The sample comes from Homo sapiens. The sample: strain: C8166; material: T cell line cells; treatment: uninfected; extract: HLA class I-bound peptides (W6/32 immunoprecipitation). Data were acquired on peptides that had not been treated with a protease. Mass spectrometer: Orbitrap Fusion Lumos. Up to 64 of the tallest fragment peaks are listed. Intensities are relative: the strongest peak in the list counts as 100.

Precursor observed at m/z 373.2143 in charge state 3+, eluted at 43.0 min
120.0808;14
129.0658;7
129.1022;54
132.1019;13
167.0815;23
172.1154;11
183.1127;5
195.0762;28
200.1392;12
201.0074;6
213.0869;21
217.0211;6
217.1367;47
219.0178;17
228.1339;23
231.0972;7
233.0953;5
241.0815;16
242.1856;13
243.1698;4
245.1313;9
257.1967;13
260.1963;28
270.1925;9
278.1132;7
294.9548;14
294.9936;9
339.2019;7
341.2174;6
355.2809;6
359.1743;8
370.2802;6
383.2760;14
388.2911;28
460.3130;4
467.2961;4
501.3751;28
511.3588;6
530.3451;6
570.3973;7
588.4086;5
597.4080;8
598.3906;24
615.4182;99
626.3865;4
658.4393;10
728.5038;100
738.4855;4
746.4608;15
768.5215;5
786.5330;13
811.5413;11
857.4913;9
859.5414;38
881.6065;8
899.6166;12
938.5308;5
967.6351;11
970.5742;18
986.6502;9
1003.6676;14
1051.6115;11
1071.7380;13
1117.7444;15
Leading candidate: EEMLNLKKL [99%]
PTMs: none
Calculated mass: 1116.6213 Da
Explained intensity: 43%
Protein: Ubiquitin carboxyl-terminal hydrolase 10 (USP10, Q14694)
Species: Homo sapiens
Observed mass: 1116.621 Da
Stretches of unproven order: none
Ion assignments:
120.0808;14 "?"
129.0658;7 "?"
129.1022;54 "?"
132.1019;13 "y1"
167.0815;23 "?"
172.1154;11 "?"
183.1127;5 "?"
195.0762;28 "?"
200.1392;12 "?"
201.0074;6 "?"
213.0869;21 "?"
217.0211;6 "?"
217.1367;47 "?"
219.0178;17 "?"
228.1339;23 "?"
231.0972;7 "a2"
233.0953;5 "?"
241.0815;16 "b2-H2O"
242.1856;13 "y2-H2O"
243.1698;4 "y2-NH3"
245.1313;9 "?"
257.1967;13 "?"
260.1963;28 "y2"
270.1925;9 "?"
278.1132;7 "?"
294.9548;14 "?"
294.9936;9 "?"
339.2019;7 "?"
341.2174;6 "int. LNL"
355.2809;6 "?"
359.1743;8 "int. MLN"
370.2802;6 "y3-H2O"
383.2760;14 "?"
388.2911;28 "y3"
460.3130;4 "?"
467.2961;4 "?"
501.3751;28 "y4"
511.3588;6 "?"
530.3451;6 "?"
570.3973;7 "?"
588.4086;5 "?"
597.4080;8 "?"
598.3906;24 "y5-NH3"
615.4182;99 "y5"
626.3865;4 "?"
658.4393;10 "?"
728.5038;100 "y6"
738.4855;4 "?"
746.4608;15 "?"
768.5215;5 "?"
786.5330;13 "?"
811.5413;11 "?"
857.4913;9 "?"
859.5414;38 "y7"
881.6065;8 "?"
899.6166;12 "?"
938.5308;5 "?"
967.6351;11 "?"
970.5742;18 "y8-H2O"
986.6502;9 "?"
1003.6676;14 "?"
1051.6115;11 "?"
1071.7380;13 "?"
1117.7444;15 "?"